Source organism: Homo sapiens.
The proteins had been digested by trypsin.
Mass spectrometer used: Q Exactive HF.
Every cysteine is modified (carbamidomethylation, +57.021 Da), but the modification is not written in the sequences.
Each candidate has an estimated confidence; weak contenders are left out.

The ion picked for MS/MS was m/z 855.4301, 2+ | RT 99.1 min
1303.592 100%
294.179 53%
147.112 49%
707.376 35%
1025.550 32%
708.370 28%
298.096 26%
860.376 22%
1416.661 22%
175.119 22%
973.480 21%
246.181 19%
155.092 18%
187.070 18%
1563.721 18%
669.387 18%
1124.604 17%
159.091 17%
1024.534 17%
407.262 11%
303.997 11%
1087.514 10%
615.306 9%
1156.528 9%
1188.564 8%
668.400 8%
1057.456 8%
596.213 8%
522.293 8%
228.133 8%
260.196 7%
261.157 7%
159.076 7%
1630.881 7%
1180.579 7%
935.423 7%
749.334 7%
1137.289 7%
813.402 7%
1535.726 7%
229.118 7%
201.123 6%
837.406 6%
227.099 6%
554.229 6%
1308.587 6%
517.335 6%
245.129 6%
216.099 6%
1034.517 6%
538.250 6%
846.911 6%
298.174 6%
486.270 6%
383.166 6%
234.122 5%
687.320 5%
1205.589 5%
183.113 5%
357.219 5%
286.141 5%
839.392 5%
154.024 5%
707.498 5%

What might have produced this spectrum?
RSLEEMNINTDIFK (very high)

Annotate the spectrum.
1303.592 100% [b11]
294.179 53% [y2]
147.112 49% [y1]
707.376 35% [none]
1025.550 32% [none]
708.370 28% [none]
298.096 26% [none]
860.376 22% [b7]
1416.661 22% [b12]
175.119 22% [none]
973.480 21% [b8]
246.181 19% [none]
155.092 18% [none]
187.070 18% [none]
1563.721 18% [b13]
669.387 18% [none]
1124.604 17% [none]
159.091 17% [none]
1024.534 17% [none]
407.262 11% [y3]
303.997 11% [none]
1087.514 10% [b9]
615.306 9% [b5]
1156.528 9% [none]
1188.564 8% [b10]
668.400 8% [none]
1057.456 8% [none]
596.213 8% [none]
522.293 8% [y4]
228.133 8% [none]
260.196 7% [none]
261.157 7% [none]
159.076 7% [none]
1630.881 7% [none]
1180.579 7% [none]
935.423 7% [none]
749.334 7% [none]
1137.289 7% [none]
813.402 7% [none]
1535.726 7% [y13-H2O]
229.118 7% [none]
201.123 6% [none]
837.406 6% [none]
227.099 6% [none]
554.229 6% [none]
1308.587 6% [none]
517.335 6% [none]
245.129 6% [none]
216.099 6% [none]
1034.517 6% [none]
538.250 6% [none]
846.911 6% [precursor-NH3++]
298.174 6% [none]
486.270 6% [b4]
383.166 6% [none]
234.122 5% [none]
687.320 5% [none]
1205.589 5% [none]
183.113 5% [none]
357.219 5% [b3]
286.141 5% [none]
839.392 5% [none]
154.024 5% [none]
707.498 5% [none]

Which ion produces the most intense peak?
Identity of m/z 1303.592: b11 - the first 11 residues (RSLEEMNINTD), charge 1+.

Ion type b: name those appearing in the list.
b3, b4, b5, b7, b8, b9, b10, b11, b12 and b13.

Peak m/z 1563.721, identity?
The ion at m/z 1563.721 is b13, corresponding to the first 13 residues (RSLEEMNINTDIF), charge 1+.